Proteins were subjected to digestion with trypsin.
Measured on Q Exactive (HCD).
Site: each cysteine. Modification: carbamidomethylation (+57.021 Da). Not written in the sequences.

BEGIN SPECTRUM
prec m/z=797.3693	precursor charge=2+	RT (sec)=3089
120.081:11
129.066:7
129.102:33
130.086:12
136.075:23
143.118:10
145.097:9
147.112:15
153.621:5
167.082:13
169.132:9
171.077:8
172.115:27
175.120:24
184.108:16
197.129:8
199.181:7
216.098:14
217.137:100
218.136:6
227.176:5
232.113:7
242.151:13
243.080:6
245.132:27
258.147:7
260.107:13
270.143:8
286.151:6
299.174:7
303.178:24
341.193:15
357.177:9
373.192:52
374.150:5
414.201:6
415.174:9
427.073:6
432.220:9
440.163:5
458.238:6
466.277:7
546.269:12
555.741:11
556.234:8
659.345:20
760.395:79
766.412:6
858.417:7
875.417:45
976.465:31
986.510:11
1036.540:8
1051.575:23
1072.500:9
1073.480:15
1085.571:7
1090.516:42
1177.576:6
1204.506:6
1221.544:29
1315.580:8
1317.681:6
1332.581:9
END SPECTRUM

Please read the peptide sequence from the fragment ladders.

The neutral mass is 1592.724 Da for the 2+ precursor at m/z 797.3693.

y fragments, read from the C-terminus, starting with one water and one proton (19.018):
y1 175.120: +156.102 = R
y2 303.178: +128.058 = Q
y3 432.220: +129.042 = E
y4 546.269: +114.049 = N
y5 659.345: +113.076 = L/I
y6 760.395: +101.050 = T
y7 875.417: +115.022 = tentatively D
y8 976.465: +101.048 = T
y9 1090.516: +114.051 = N
y10 1221.544: +131.028 = M
Taking the last y ion from MH+ leaves 372.19 = unidentified residues

b series, read from the N-terminus, starting from a proton (1.007):
b2 245.132: +244.125 = a gap (could be F + P, or L/I + M, in either order)
b3 373.192: +128.060 = Q

Sequence with mass gaps: <gap 244.125>QMNT<gap 115.022>TLNEQR. Read L as L or I.

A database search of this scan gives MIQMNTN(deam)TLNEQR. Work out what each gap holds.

The gap of 244.125 is MI, calculated 244.125.
The gap of 115.022 is N(deam), calculated 115.027.
The peptide's calculated mass is 1592.729 Da.

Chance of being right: 0.99
Peak annotations:
175.120,y1
216.098,int(NT)
217.137,a2
232.113,int(QM-CO)
242.151,int(IQ)
245.132,b2
260.107,int(QM)
286.151,y2-NH3
303.178,y2
357.177,int(LNE)
373.192,b3
374.150,int(QMN)
432.220,y3
546.269,y4
659.345,y5
760.395,y6
875.417,y7
976.465,y8
1072.500,y9-H2O
1073.480,y9-NH3
1090.516,y9
1204.506,y10-NH3
1221.544,y10
1332.581,y11-NH3